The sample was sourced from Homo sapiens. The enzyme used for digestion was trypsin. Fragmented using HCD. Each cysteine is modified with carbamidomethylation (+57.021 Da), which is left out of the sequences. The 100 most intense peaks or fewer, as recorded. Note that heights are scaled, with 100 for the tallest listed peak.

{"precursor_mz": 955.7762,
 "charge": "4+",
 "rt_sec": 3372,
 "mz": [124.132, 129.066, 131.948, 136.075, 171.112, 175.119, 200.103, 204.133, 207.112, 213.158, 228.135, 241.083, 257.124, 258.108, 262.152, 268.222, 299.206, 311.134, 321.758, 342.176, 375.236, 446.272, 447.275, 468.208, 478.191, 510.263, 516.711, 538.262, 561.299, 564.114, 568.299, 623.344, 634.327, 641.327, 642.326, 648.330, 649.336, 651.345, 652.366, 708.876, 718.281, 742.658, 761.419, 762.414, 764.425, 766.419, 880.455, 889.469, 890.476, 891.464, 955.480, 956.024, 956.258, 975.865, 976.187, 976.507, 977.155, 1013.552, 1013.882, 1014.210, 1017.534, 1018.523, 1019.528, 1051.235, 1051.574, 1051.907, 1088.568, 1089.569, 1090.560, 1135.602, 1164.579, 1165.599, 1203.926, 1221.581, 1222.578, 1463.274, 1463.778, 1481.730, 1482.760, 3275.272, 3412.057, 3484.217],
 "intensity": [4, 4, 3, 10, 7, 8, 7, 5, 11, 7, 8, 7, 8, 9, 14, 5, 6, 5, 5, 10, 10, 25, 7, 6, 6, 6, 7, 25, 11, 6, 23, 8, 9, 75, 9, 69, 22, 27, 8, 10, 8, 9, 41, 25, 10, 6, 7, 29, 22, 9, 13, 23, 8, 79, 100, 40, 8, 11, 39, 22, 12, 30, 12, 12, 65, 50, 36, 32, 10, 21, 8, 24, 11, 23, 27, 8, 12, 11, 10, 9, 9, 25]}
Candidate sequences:
1) LGGVNNILLPQGRPPVFQQPVIFLGADVTHPPAGDGK as its M+1 isotope: strong
Modified residues: none
Elemental formula: C175H276N48O48
Calculated mass: 3818.0632 Da
Intensity explained: 39%
Protein: Protein argonaute-2 (AGO2, Q9UKV8)
Organism: Homo sapiens
Ions assigned:
  975.865 y28+++
  641.327 y7
  1051.574 y30+++ isotope
  1051.907 y30+++ 2nd isotope
  1013.882 y29+++ isotope
  1088.568 y21-H2O++
  1222.578 y13 isotope
  651.345 b7-NH3
  538.262 b6-NH3
  1221.581 y13
  1014.210 y29+++ 2nd isotope
  1463.778 y28++ isotope
  1051.235 y30+++
  1013.552 y29+++
  1481.730 y15
  764.425 b8-NH3
  342.176 internal NNI
  642.326 y7 isotope
  1463.274 y28++
  1164.579 y12
  228.135 b3
  171.112 b2
  204.133 y2